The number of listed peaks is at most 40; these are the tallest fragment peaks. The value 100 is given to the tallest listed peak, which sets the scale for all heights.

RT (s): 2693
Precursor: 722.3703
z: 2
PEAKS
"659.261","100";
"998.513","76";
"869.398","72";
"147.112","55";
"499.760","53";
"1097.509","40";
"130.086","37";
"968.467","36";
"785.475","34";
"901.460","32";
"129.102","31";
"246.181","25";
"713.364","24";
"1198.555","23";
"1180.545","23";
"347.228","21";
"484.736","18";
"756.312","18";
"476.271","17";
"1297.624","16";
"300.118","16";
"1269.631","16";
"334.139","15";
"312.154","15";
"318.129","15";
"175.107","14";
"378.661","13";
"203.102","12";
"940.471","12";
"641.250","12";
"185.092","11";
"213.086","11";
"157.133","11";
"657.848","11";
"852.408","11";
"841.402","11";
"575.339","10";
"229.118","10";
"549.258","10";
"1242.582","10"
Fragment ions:
mz,ion
147.112,y1 +K
246.181,y2 +V
347.228,y3 +T
476.271,y4 +E
575.339,y5 +V
785.475,y7 +PI
657.848,y11^2
659.261,b5
756.312,b6 +P
378.661,b6^2
869.398,b7 +I
968.467,b8 +V
484.736,b8^2
1097.509,b9 +E
549.258,b9^2
1198.555,b10 +T
1297.624,b11 +V
129.102,y1-H2O
130.086,y1-NH3
641.250,b5-H2O
1180.545,b10-H2O
841.402,a7
940.471,a8
1269.631,a11
713.364,precursor-H2O^2
185.092,internal DP-CO
213.086,internal DP
229.118,internal VE
Rank 1: EREEDPIVETVK
How sure: 99%
Other candidates: -
Modified residues: none
Chemical formula: C61H102N16O24
Calculated mass: 1442.7253 Da
Error: +0.5 ppm
Share of listed intensity explained: 72%
Bond coverage: 8 of 11
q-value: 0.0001
Protein's organism: Marchantia polymorpha
Measured neutral mass: 1442.726 Da
Residues the ladder does not order: R2-D5
Another precursor seems to contribute: TTDEPPSVEGDAVK (2+, m/z 722.84): b2 203.102, b3 318.129, y9 901.460, y10 998.513, y12 1242.582

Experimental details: organism=Marchantia polymorpha. Cleaved with trypsin. The spectra come from Orbitrap Exploris 480, and fragmentation was by HCD.